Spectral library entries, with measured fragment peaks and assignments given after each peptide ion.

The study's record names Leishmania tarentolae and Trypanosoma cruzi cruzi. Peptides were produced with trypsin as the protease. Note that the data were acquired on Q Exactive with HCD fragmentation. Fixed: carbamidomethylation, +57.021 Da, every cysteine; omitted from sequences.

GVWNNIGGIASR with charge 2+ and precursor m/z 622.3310
159.092; 100 (imm. W)
560.315; 97 (y6)
901.485; 37 (y9)
129.102; 33 (a2)
787.442; 32 (y8)
673.399; 26 (y7)
301.129; 17 (int. WN)
284.103; 17
333.188; 16 (y3)
503.293; 14 (y5)
322.133; 12
1087.559; 10 (y10)
175.119; 10 (y1)
86.097; 10 (imm. L/I)
415.172; 9 (int. WNN)
187.086; 9
321.131; 8
157.097; 8 (b2)
130.065; 7
398.145; 7
170.060; 7
262.150; 7 (y2)
884.462; 7 (y9-NH3)
110.071; 6
554.235; 6 (b5-NH3)
229.093; 5 (int. NN)
667.323; 5 (b6-NH3)
535.771; 5 (y10-NH3^2)
214.098; 5
115.087; 4
343.177; 4 (b3)
210.025; 4
446.271; 4 (y4)
537.206; 4
1070.540; 4 (y10-NH3)
132.081; 4
228.134; 4 (int. NI)
526.239; 4
912.451; 4
136.076; 3
457.217; 3 (b4)
613.820; 3 (precursor-NH3^2)
316.161; 3 (y3-NH3)
527.255; 3
483.235; 3
466.211; 3
342.176; 3 (int. NNI)
639.331; 3
570.298; 3
97.678; 3
650.294; 3
684.350; 3 (b6)
200.140; 3 (int. NI-CO)
543.289; 3 (y6-NH3)
511.231; 3
381.119; 2
120.081; 2
770.416; 2 (y8-NH3)
509.213; 2
178.053; 2
143.081; 2
500.262; 2
100.166; 2
102.055; 2
Confidence: 99%

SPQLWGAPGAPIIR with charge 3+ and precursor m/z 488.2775
130.065; 100
498.339; 32 (y4)
226.118; 20 (int. PQ)
626.395; 19 (y6)
723.448; 15 (y7)
101.071; 14 (imm. Q)
155.082; 14 (int. PG)
175.119; 13 (y1)
313.153; 10 (b3)
288.202; 8 (y2)
185.092; 8 (b2)
157.097; 8 (a2)
159.091; 7 (imm. W)
401.285; 7 (y3)
129.102; 6
1017.901; 6
170.060; 5
228.134; 5
426.234; 5 (b4)
362.232; 5 (y7^2)
569.372; 5 (y5)
740.364; 5 (b7)
795.495; 5
707.019; 5
626.309; 5
725.456; 5
120.081; 5
183.150; 4
246.157; 4
118.635; 4
129.221; 4
Confidence: 99%

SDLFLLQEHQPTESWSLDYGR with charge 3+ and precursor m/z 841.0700
1310.604; 100 (y11)
316.150; 84 (b3)
710.350; 57 (y6)
395.208; 49 (y3)
983.452; 42 (y8)
463.218; 35 (b4)
203.066; 29 (b2)
210.025; 29
896.440; 27 (y7)
233.164; 26 (int. LF-CO)
636.306; 23
261.160; 23 (int. LF)
510.234; 22 (y4)
1112.498; 21 (y9)
623.316; 21 (y5)
749.397; 19
539.329; 18
186.087; 17
175.119; 17 (y1)
266.125; 16 (int. HQ)
1211.612; 16 (b10)
576.302; 15 (b5)
1438.652; 15 (y12)
395.165; 13 (int. QEH)
435.228; 12 (a4)
1213.560; 12 (y10)
288.155; 11 (a3)
523.226; 11 (int. QEHQ)
754.427; 11
175.071; 9 (a2)
1439.673; 9
369.141; 9
201.124; 9 (int. SL)
417.211; 8
1421.658; 8 (y12-NH3)
376.189; 8 (int. DLF)
531.280; 8
1051.544; 8
867.511; 8
232.141; 8 (y2)
374.245; 8 (int. LFL)
267.109; 8 (int. EH)
558.295; 8 (b5-H2O)
396.206; 8
1575.682; 8
1292.601; 7 (y11-H2O)
1030.498; 7
1030.017; 7 (y17^2)
418.197; 7
689.392; 6 (b6)
242.152; 6 (int. LQ)
973.958; 6
508.253; 6 (int. LQEH)
423.161; 6
621.341; 6
506.202; 6
844.468; 6
1095.489; 6 (y9-NH3)
398.804; 6
445.207; 5 (b4-H2O)
788.377; 5 (y13^2)
998.550; 5
213.086; 5
178.054; 5
Confidence: 99%

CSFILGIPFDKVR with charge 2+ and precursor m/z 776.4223
931.535; 100 (y8)
761.431; 96 (y6)
395.138; 82 (b3)
1044.620; 74 (y9)
377.128; 54 (b3-H2O)
120.081; 30 (imm. F)
248.070; 28 (b2)
508.222; 22 (b4)
1157.703; 21 (y10)
402.282; 19 (y3)
480.227; 18 (a4)
230.059; 13 (b2-H2O)
874.515; 12 (y7)
220.075; 12 (a2)
175.119; 11 (y1)
210.025; 10
367.143; 10 (a3)
133.043; 9 (a1)
1304.777; 9 (y11)
678.327; 9 (b6)
233.165; 8 (int. FI-CO)
214.155; 8
348.193; 7 (int. SFI)
463.201; 7
129.102; 7
157.061; 7
153.102; 6
650.331; 6 (a6)
235.107; 5 (int. SF)
490.211; 5 (b4-H2O)
116.070; 5
129.066; 5
576.286; 5
744.407; 5 (y6-NH3)
178.053; 5
565.243; 5
261.159; 5 (int. FI)
197.128; 4
517.306; 4 (y4)
349.134; 4
274.121; 4
443.265; 4
136.076; 4
110.071; 4
201.105; 3
461.276; 3 (int. SFIL)
139.050; 3
330.180; 3 (int. SFI-H2O)
159.091; 3
196.144; 3
431.266; 3 (int. FILG)
791.415; 3 (b7)
593.311; 3 (a5)
361.152; 3
500.286; 3 (y4-NH3)
914.515; 3 (y8-NH3)
395.191; 3
488.250; 2 (int. PFDK)
116.062; 2
587.322; 2 (int. PFDKV)
462.219; 2
621.311; 2 (b5)
316.135; 2
175.053; 2
Confidence: 99%

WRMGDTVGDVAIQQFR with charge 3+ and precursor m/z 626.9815
762.425; 100 (y6)
1018.440; 83 (b9)
578.304; 83 (y4)
691.388; 79 (y5)
136.076; 43
747.323; 38 (b6)
175.119; 30 (y1)
450.246; 30 (y3)
1033.541; 28 (y9)
159.092; 23 (imm. W)
646.275; 22 (b5)
322.187; 18 (y2)
1188.547; 17 (b11)
333.191; 17
628.831; 17
157.133; 16 (int. AI-CO)
729.312; 15 (b6-H2O)
664.350; 15
916.362; 14
846.392; 14 (b7)
272.124; 14 (int. VGD)
861.495; 13 (y7)
745.882; 13
561.282; 11 (y4-NH3)
486.274; 11
509.724; 10 (b9^2)
903.416; 9 (b8)
1015.424; 9
226.118; 8
785.323; 8
818.399; 8 (a7)
323.148; 8
187.107; 8
600.323; 7
244.165; 7
954.515; 7
976.520; 7 (y8)
560.293; 6 (y4-H2O)
207.113; 6
409.700; 6
1117.506; 6 (b10)
1160.558; 6 (a11)
173.128; 6
971.544; 6
155.081; 5
606.295; 5
185.129; 5 (int. AI)
703.294; 5
433.218; 5 (y3-NH3)
242.150; 5 (int. IQ)
173.055; 5 (int. GD)
227.102; 5
158.092; 5 (y1-NH3)
423.700; 4 (b7^2)
485.294; 4
280.650; 4
745.408; 4
257.122; 4 (b4-H2O^2)
326.161; 4 (b2-NH3)
374.168; 4 (b6^2)
171.113; 4 (int. VA)
295.146; 4
545.260; 4
240.099; 4
Confidence: 99%